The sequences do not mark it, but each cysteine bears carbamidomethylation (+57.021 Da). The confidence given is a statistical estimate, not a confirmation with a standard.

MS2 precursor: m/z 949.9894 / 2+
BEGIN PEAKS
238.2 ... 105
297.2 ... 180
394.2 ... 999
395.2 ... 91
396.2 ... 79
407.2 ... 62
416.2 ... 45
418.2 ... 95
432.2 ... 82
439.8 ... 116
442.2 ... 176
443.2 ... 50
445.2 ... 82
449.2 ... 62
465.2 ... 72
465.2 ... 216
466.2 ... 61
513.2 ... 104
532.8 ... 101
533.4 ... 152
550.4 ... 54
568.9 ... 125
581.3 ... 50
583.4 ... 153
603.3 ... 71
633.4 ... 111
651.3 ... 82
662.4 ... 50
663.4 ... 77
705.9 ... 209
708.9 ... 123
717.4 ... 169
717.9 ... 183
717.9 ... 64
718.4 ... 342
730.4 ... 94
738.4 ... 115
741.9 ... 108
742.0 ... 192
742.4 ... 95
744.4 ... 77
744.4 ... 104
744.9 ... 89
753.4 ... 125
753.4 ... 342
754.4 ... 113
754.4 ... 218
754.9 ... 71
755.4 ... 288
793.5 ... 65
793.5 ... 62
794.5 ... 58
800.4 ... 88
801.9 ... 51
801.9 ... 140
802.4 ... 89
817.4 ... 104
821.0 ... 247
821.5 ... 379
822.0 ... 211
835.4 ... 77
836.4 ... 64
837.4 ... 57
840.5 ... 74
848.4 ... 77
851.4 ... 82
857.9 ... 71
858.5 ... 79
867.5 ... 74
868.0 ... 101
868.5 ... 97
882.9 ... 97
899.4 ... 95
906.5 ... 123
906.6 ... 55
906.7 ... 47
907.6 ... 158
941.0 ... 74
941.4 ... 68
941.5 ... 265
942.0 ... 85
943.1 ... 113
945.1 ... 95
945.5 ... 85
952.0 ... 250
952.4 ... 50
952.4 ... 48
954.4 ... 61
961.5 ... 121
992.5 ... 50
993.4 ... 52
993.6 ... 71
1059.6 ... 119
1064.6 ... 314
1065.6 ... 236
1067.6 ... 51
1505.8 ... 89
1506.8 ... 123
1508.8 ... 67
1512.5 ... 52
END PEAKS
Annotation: [(394.2, "y3 +PMF"), (465.2, "y4 +A"), (651.3, "y6 +AD"), (738.4, "y7 +S"), (835.4, "y8 +P"), (993.4, "y10 +SA"), (581.3, "b6"), (793.5, "b8 +VI"), (906.5, "b9 +I"), (1064.6, "b11 +SA"), (532.8, "b11^2"), (717.9, "b15^2"), (1505.8, "b16 +A"), (753.4, "b16^2"), (817.4, "y8-18"), (407.2, "b5-18"), (662.4, "b7-18"), (663.4, "b7-17"), (297.2, "y2 or b4"), (801.9, "y15^2 or b17^2"), (941.0, "p-18^2"), (395.2, "y3 13C"), (466.2, "y4 13C"), (1065.6, "b11 13C")]
Proposed peptide: [-17.0265]-QGGAKRVIISAPSADAPMF
Confidence: near certain, 99%
Error: -4.1 ppm; Explained intensity: 32%; Bonds covered: 8 of 18; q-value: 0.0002; Organism: Homo sapiens; Neutral mass: 1897.964 Da; Order taken from the database: Q1-R6, V7-I8, S10-A11, A14-D15, P17-F19

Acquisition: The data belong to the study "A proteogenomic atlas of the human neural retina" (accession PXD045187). The sample is from Homo sapiens. The sample: material: neural retina; clinical group: healthy (no visual impairment). Digestion of the proteins employed chymotrypsin. The instrument in this experiment was timsTOF Pro 2. The fragment scans are low resolution (about ±0.5 m/z).